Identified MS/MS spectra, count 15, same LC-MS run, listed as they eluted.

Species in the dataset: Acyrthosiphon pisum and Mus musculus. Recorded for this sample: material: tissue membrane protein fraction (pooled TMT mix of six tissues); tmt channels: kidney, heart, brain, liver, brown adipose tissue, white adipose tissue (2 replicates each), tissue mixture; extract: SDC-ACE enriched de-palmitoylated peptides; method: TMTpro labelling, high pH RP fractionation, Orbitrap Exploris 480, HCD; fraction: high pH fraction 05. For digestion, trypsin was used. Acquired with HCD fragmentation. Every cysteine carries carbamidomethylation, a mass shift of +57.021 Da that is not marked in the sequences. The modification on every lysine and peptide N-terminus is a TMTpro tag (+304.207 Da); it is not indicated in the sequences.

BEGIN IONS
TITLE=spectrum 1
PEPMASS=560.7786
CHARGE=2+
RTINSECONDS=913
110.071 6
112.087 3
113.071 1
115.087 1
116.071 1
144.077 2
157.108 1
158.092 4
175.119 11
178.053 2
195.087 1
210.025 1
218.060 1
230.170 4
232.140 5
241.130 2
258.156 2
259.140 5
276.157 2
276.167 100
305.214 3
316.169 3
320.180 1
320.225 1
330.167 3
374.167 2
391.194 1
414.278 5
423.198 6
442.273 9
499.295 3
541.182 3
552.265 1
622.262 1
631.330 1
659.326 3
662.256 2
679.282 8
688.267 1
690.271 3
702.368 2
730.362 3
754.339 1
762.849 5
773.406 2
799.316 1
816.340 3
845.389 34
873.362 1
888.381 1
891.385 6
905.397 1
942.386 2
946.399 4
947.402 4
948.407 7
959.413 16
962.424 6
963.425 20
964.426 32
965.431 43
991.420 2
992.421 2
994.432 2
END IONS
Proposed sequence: HGCADTR
Assignment confidence: confident, 99%
Next best: none close
Calculated monoisotopic mass: 1119.5416 Da; Explained intensity: 52%; Bonds covered: 6 of 6
Labelled peaks: 175.119: y1, 276.167: y2, 391.194: y3, 622.262: y5, 679.282: y6, 442.273: b1, 499.295: b2, 659.326: b3, 730.362: b4, 845.389: b5, 423.198: b5++, 157.108: y1-H2O, 158.092: y1-NH3, 258.156: y2-H2O, 259.140: y2-NH3, 374.167: y3-NH3, 662.256: y6-NH3, 414.278: a1, 631.330: a3, 702.368: a4, 552.265: precursor-NH3++, 218.060: internal GC, 110.071: H immonium, 112.087: R-NH3 immonium, 305.214: intact tag

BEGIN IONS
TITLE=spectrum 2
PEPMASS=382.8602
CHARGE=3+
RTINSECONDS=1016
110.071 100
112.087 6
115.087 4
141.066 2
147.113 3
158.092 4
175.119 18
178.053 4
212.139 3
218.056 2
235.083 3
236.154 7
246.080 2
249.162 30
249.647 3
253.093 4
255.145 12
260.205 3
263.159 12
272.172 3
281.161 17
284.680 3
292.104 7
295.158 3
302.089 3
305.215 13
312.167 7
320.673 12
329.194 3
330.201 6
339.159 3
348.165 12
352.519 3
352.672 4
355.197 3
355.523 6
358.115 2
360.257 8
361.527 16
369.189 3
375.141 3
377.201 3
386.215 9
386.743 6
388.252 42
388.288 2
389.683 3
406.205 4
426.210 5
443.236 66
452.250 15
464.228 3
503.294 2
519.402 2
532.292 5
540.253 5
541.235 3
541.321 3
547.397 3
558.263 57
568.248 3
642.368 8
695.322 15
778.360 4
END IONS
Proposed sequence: M[Oxidation]HDGGGPR
Assignment confidence: confident, 99%
Next best: none close
Calculated monoisotopic mass: 1145.5572 Da; Explained intensity: 61%; Bonds covered: 7 of 7
Labelled peaks: 175.119: y1, 272.172: y2, 329.194: y3, 386.215: y4, 443.236: y5, 558.263: y6, 695.322: y7, 348.165: y7++, 452.250: b1, 295.158: b2++, 352.672: b3++, 158.092: y1-NH3, 255.145: y2-NH3, 312.167: y3-NH3, 369.189: y4-NH3, 426.210: y5-NH3, 540.253: y6-H2O, 541.235: y6-NH3, 339.159: y7-H2O++, 361.527: precursor-CH4SO+++, 253.093: internal HD, 110.071: H immonium, 112.087: R-NH3 immonium, 305.215: intact tag

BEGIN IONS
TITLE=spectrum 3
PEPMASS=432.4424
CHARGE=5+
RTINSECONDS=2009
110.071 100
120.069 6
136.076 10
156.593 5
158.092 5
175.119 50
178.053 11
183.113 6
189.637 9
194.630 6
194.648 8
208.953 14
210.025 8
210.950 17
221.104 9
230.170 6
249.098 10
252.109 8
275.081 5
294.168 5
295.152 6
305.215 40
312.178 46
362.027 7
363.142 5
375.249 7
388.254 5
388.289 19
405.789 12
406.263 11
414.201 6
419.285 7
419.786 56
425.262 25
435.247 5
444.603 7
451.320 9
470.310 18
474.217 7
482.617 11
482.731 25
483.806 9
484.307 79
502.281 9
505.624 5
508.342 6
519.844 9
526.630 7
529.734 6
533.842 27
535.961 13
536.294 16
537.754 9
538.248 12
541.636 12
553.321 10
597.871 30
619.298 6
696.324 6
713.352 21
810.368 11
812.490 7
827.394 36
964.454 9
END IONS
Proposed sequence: TKEVQHNCQLHR
Assignment confidence: confident, 99%
Next best: none close
Calculated monoisotopic mass: 2157.1722 Da; Explained intensity: 70%; Bonds covered: 11 of 11
Labelled peaks: 175.119: y1, 312.178: y2, 156.593: y2++, 425.262: y3, 553.321: y4, 713.352: y5, 827.394: y6, 414.201: y6++, 964.454: y7, 482.731: y7++, 406.263: b1, 419.786: b2++, 484.307: b3++, 533.842: b4++, 597.871: b5++, 444.603: b6+++, 482.617: b7+++, 535.961: b8+++, 158.092: y1-NH3, 294.168: y2-H2O, 295.152: y2-NH3, 536.294: y4-NH3, 696.324: y5-NH3, 810.368: y6-NH3, 474.217: y7-NH3++, 538.248: y8-NH3++, 252.109: internal HN, 275.081: internal NC, 110.071: H immonium, 305.215: intact tag

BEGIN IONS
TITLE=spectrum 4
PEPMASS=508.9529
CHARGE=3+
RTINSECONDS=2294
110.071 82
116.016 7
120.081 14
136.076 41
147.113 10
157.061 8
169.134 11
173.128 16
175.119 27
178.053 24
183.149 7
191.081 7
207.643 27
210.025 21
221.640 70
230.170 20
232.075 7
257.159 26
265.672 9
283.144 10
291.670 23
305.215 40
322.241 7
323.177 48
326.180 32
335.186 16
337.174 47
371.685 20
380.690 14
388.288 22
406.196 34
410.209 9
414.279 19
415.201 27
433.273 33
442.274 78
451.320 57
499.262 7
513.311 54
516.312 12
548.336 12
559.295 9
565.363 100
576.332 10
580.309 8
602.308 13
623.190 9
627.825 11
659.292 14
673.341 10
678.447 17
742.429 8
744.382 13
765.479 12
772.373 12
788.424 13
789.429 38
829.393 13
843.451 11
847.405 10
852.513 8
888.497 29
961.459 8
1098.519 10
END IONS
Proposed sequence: HACSSINK
Assignment confidence: confident, 99%
Next best: none close
Calculated monoisotopic mass: 1523.8375 Da; Explained intensity: 50%; Bonds covered: 7 of 7
Labelled peaks: 451.320: y1, 565.363: y2, 678.447: y3, 765.479: y4, 852.513: y5, 442.274: b1, 221.640: b1++, 513.311: b2, 257.159: b2++, 673.341: b3, 337.174: b3++, 380.690: b4++, 847.405: b5, 548.336: y2-NH3, 371.685: b4-H2O++, 829.393: b5-H2O, 415.201: b5-H2O++, 414.279: a1, 232.075: internal AC, 110.071: H immonium, 305.215: intact tag

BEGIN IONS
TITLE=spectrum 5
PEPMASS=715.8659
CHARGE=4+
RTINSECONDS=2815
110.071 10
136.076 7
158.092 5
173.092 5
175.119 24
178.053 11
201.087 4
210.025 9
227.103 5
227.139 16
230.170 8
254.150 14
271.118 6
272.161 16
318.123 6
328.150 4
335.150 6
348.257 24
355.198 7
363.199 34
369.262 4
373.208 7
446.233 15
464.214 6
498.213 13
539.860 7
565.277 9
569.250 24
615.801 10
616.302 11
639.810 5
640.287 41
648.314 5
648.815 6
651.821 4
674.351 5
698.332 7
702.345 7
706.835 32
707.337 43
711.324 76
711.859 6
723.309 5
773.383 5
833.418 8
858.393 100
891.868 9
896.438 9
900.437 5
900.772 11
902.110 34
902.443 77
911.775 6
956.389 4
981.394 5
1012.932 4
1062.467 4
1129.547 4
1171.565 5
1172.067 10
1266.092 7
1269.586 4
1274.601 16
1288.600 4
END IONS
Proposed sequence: KVIEHCSNFREENMDTSR
Assignment confidence: confident, 99%
Next best: none close
Calculated monoisotopic mass: 2859.4253 Da; Explained intensity: 16%; Bonds covered: 9 of 17
Labelled peaks: 175.119: y1, 363.199: y3, 723.309: y6, 981.394: y8, 569.250: y9++, 891.868: y14++, 956.389: y15++, 1012.932: y16++, 1062.467: y17++, 369.262: b1++, 539.860: b4++, 833.418: b15+++, 158.092: y1-NH3, 110.071: H immonium

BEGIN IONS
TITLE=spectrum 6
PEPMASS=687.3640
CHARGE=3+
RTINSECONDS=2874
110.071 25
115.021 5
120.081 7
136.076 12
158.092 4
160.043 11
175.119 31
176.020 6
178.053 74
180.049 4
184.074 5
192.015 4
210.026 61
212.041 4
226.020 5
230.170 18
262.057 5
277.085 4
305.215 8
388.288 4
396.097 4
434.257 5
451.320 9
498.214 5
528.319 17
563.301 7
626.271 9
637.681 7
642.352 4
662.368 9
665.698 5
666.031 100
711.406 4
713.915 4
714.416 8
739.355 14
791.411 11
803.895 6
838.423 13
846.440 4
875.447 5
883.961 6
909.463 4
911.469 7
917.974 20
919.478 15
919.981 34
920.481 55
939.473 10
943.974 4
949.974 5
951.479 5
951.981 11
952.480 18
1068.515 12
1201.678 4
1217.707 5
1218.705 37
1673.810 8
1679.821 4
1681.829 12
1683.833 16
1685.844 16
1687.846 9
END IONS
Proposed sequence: EEVEQM[Oxidation]KNCLR
Assignment confidence: probable, 90%
Next best: none close
Calculated monoisotopic mass: 2059.0687 Da; Explained intensity: 22%; Bonds covered: 6 of 10
Labelled peaks: 175.119: y1, 434.257: b1, 563.301: b2, 662.368: b3, 791.411: b4, 919.478: b5, 158.092: y1-NH3, 666.031: precursor-CH4SO+++, 305.215: intact tag

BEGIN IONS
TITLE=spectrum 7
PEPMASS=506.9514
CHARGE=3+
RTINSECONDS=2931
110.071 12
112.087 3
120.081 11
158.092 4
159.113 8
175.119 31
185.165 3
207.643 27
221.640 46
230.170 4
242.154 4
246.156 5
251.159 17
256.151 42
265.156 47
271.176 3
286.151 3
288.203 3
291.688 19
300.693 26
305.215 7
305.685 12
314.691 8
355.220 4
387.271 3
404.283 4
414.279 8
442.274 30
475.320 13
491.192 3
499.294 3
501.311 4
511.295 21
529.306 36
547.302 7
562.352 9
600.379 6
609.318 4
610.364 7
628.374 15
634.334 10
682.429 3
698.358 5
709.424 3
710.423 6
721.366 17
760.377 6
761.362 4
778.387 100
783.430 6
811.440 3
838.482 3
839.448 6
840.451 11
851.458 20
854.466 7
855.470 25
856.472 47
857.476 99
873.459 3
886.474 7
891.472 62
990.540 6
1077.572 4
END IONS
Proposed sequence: HSVIGSSCVIR
Assignment confidence: confident, 99%
Next best: none close
Calculated monoisotopic mass: 1517.8309 Da; Explained intensity: 57%; Bonds covered: 10 of 10
Labelled peaks: 175.119: y1, 288.203: y2, 387.271: y3, 547.302: y4, 634.334: y5, 721.366: y6, 778.387: y7, 891.472: y8, 990.540: y9, 1077.572: y10, 442.274: b1, 221.640: b1++, 529.306: b2, 265.156: b2++, 628.374: b3, 314.691: b3++, 158.092: y1-NH3, 271.176: y2-NH3, 760.377: y7-H2O, 761.362: y7-NH3, 873.459: y8-H2O, 511.295: b2-H2O, 256.151: b2-H2O++, 610.364: b3-H2O, 305.685: b3-H2O++, 414.279: a1, 501.311: a2, 600.379: a3, 110.071: H immonium, 112.087: R-NH3 immonium, 305.215: intact tag

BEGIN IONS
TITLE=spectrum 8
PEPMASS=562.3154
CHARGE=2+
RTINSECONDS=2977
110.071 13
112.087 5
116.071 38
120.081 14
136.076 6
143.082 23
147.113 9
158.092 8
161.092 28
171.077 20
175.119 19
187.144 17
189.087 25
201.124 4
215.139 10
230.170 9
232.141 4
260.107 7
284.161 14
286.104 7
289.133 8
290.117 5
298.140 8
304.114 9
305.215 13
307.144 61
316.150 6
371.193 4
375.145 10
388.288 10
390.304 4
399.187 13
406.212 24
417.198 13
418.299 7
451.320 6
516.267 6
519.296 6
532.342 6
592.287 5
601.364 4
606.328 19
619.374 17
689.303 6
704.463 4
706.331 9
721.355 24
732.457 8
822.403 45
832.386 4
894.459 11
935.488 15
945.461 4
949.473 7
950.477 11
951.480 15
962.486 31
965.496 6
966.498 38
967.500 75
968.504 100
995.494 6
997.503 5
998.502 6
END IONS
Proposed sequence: INSICGR
Assignment confidence: probable, 90%
Next best: none close
Calculated monoisotopic mass: 1122.6140 Da; Explained intensity: 13%; Bonds covered: 6 of 6
Labelled peaks: 175.119: y1, 232.141: y2, 592.287: y5, 706.331: y6, 418.299: b1, 532.342: b2, 619.374: b3, 732.457: b4, 158.092: y1-NH3, 375.145: y3-NH3, 689.303: y6-NH3, 601.364: b3-H2O, 390.304: a1, 704.463: a4, 112.087: R-NH3 immonium, 305.215: intact tag

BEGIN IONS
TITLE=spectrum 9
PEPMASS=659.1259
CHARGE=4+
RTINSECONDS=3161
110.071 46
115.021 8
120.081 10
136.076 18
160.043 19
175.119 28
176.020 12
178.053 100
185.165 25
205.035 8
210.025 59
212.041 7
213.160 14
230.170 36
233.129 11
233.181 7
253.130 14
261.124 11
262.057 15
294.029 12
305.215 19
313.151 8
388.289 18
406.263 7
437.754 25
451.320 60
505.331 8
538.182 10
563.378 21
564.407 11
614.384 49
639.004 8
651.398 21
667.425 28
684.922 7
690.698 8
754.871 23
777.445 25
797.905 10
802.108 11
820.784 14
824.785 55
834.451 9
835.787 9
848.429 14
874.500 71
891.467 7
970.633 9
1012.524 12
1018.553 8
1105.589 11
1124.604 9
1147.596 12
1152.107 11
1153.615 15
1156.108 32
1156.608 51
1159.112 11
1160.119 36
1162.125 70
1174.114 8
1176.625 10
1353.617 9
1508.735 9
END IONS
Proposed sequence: TVCSRVEEQDKEIK
Assignment confidence: probable, 90%
Next best: none close
Calculated monoisotopic mass: 2632.4676 Da; Explained intensity: 13%; Bonds covered: 6 of 13
Labelled peaks: 451.320: y1, 564.407: y2, 563.378: y4++, 684.922: y6++, 406.263: b1, 505.331: b2, 1508.735: b10, 754.871: b10++, 690.698: b12+++, 891.467: b5-NH3, 305.215: intact tag

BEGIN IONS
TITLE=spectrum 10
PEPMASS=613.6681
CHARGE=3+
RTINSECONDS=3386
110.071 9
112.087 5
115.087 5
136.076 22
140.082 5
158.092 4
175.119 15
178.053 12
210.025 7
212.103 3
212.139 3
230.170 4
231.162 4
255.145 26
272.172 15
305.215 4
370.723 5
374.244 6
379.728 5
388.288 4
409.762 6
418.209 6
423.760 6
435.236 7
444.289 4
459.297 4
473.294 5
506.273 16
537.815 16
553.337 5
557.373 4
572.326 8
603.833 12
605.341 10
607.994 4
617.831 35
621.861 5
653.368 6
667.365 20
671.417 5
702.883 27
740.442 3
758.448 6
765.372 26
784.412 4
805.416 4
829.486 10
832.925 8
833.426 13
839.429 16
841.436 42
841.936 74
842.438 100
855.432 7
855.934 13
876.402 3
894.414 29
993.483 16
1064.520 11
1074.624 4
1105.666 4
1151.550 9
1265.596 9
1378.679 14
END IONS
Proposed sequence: RLNSAVECVAYPR
Assignment confidence: confident, 99%
Next best: none close
Calculated monoisotopic mass: 1837.9793 Da; Explained intensity: 50%; Bonds covered: 12 of 12
Labelled peaks: 175.119: y1, 272.172: y2, 435.236: y3, 506.273: y4, 605.341: y5, 765.372: y6, 894.414: y7, 993.483: y8, 1064.520: y9, 1151.550: y10, 1265.596: y11, 1378.679: y12, 231.162: b1++, 423.760: b5++, 473.294: b6++, 1074.624: b7, 537.815: b7++, 617.831: b8++, 667.365: b9++, 702.883: b10++, 784.412: b11++, 158.092: y1-NH3, 255.145: y2-NH3, 418.209: y3-NH3, 876.402: y7-H2O, 557.373: b2-NH3, 671.417: b3-NH3, 758.448: b4-NH3, 379.728: b4-NH3++, 829.486: b5-NH3, 607.994: precursor-NH3+++, 112.087: R-NH3 immonium, 136.076: Y immonium, 305.215: intact tag

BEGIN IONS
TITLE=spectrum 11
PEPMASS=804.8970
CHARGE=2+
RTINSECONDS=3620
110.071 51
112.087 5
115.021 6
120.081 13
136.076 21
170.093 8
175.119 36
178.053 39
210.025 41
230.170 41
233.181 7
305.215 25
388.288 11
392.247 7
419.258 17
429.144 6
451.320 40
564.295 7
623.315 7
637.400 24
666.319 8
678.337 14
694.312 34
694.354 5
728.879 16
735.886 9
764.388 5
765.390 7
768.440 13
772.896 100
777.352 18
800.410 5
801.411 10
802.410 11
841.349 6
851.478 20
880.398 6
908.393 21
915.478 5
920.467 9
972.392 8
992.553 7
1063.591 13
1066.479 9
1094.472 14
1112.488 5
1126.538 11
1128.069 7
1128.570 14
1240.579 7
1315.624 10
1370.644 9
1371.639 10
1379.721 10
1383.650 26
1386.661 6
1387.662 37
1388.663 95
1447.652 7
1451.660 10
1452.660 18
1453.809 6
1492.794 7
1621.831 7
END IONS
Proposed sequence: NCDM[Oxidation]MWK
Assignment confidence: probable, 90%
Next best: none close
Calculated monoisotopic mass: 1607.7755 Da; Explained intensity: 33%; Bonds covered: 5 of 6
Labelled peaks: 451.320: y1, 637.400: y2, 768.440: y3, 915.478: y4, 419.258: b1, 694.312: b3, 841.349: b4, 972.392: b5, 851.478: y4-CH4SO, 1126.538: y6-CH4SO, 777.352: b4-CH4SO, 908.393: b5-CH4SO, 1094.472: b6-CH4SO, 666.319: a3, 772.896: precursor-CH4SO++, 305.215: intact tag

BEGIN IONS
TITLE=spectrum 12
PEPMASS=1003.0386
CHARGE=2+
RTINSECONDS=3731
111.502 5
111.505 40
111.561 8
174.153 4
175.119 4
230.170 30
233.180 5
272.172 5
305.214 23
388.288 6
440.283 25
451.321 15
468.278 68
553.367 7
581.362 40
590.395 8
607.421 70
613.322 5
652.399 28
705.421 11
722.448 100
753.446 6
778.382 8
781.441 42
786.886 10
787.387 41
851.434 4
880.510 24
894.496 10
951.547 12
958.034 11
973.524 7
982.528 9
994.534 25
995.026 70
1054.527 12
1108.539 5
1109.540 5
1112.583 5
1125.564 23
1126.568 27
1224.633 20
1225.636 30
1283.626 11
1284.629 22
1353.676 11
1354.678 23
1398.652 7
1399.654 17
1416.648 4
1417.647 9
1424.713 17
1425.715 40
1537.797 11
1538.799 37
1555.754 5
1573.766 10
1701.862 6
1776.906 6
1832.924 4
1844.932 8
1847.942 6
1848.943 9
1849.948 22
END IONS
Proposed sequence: YLAEVACGDDRK
Assignment confidence: confident, 99%
Next best: none close
Calculated monoisotopic mass: 2004.0596 Da; Explained intensity: 56%; Bonds covered: 10 of 11
Labelled peaks: 451.321: y1, 607.421: y2, 722.448: y3, 894.496: y5, 1054.527: y6, 1125.564: y7, 1224.633: y8, 1353.676: y9, 1424.713: y10, 1537.797: y11, 468.278: b1, 581.362: b2, 652.399: b3, 781.441: b4, 880.510: b5, 951.547: b6, 1283.626: b9, 1398.652: b10, 590.395: y2-NH3, 705.421: y3-NH3, 1108.539: y7-NH3, 440.283: a1, 553.367: a2, 753.446: a4, 305.214: intact tag, 1109.540: y7-NH3 isotope, 1126.568: y7 isotope, 1225.636: y8 isotope

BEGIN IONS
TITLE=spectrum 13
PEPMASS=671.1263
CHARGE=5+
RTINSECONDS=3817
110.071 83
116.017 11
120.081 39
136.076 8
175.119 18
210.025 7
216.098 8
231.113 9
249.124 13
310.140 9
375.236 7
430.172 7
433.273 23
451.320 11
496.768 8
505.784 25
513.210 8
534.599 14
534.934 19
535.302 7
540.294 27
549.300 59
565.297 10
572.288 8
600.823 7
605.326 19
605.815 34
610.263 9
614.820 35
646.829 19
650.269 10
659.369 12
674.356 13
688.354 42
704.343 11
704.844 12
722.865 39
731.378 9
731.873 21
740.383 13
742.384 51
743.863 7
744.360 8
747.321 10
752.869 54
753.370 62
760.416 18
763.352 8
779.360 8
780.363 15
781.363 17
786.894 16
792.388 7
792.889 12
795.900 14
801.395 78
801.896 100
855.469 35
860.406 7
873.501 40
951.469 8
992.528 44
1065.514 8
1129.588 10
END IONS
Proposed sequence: GAPETLHSMFSQCPPDYHHIHTEISR
Assignment confidence: confident, 99%
Next best: none close
Calculated monoisotopic mass: 3350.5886 Da; Explained intensity: 87%; Bonds covered: 21 of 25
Labelled peaks: 175.119: y1, 375.236: y3, 605.326: y5, 742.384: y6, 855.469: y7, 992.528: y8, 496.768: y8++, 1129.588: y9, 565.297: y9++, 646.829: y10++, 704.343: y11++, 752.869: y12++, 801.395: y13++, 534.599: y13+++, 433.273: b2, 659.369: b4, 760.416: b5, 873.501: b6, 505.784: b7++, 549.300: b8++, 614.820: b9++, 688.354: b10++, 731.873: b11++, 795.900: b12++, 743.863: y12-H2O++, 744.360: y12-NH3++, 792.388: y13-H2O++, 792.889: y13-NH3++, 540.294: b8-H2O++, 605.815: b9-H2O++, 722.865: b11-H2O++, 786.894: b12-H2O++, 216.098: internal SQ, 310.140: internal PPD, 513.210: internal PDYH, 610.263: internal PPDYH, 650.269: internal PDYHH, 747.321: internal PPDYHH, 763.352: internal PDYHHI, 110.071: H immonium, 120.081: F immonium, 136.076: Y immonium, 534.934: y13+++ isotope, 704.844: y11++ isotope, 753.370: y12++ isotope, 801.896: y13++ isotope

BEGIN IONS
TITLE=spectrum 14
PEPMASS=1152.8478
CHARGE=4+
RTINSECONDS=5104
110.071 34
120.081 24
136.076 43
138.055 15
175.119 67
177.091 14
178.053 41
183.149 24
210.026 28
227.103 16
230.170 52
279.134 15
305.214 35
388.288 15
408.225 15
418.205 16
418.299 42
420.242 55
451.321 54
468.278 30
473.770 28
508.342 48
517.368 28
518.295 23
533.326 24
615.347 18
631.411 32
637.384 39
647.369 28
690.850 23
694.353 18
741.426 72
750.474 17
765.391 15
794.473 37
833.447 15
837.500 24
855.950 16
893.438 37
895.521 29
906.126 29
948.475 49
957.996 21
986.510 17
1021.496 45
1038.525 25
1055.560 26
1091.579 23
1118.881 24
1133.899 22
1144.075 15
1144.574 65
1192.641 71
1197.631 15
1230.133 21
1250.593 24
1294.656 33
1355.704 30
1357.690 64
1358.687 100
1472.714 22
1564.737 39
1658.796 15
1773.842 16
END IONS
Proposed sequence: YGHGVSEEDKGFGPIFEEQPINTIYPEESLEGK
Assignment confidence: probable, 90%
Next best: none close
Calculated monoisotopic mass: 4607.3529 Da; Explained intensity: 26%; Bonds covered: 12 of 32
Labelled peaks: 451.321: y1, 508.342: y2, 637.384: y3, 750.474: y4, 837.500: y5, 1192.641: y8, 1355.704: y9, 468.278: b1, 855.950: b10++, 957.996: b12++, 986.510: b13++, 1091.579: b15++, 110.071: H immonium, 120.081: F immonium, 136.076: Y immonium, 305.214: intact tag

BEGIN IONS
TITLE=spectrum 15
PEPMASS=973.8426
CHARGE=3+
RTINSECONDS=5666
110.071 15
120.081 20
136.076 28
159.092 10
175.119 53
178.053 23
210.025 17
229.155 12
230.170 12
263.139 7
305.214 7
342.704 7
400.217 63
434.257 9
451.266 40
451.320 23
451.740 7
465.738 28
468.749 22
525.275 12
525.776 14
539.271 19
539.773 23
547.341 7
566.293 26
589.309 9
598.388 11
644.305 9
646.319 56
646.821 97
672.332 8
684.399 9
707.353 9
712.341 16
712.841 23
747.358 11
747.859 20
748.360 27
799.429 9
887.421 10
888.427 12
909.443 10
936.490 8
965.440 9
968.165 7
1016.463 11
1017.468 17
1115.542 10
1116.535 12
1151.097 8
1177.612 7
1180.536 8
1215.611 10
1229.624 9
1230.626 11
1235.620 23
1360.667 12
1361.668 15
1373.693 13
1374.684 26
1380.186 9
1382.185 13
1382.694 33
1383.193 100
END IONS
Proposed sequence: GEESTTTNYLIELIDRVDDIYR
Assignment confidence: probable, 90%
Next best: none close
Calculated monoisotopic mass: 2918.4834 Da; Explained intensity: 18%; Bonds covered: 6 of 21
Labelled peaks: 175.119: y1, 451.266: y3, 566.293: y4, 936.490: y7, 468.749: y7++, 707.353: b4, 909.443: b6, 1177.612: b18++, 968.165: precursor-NH3+++, 136.076: Y immonium, 305.214: intact tag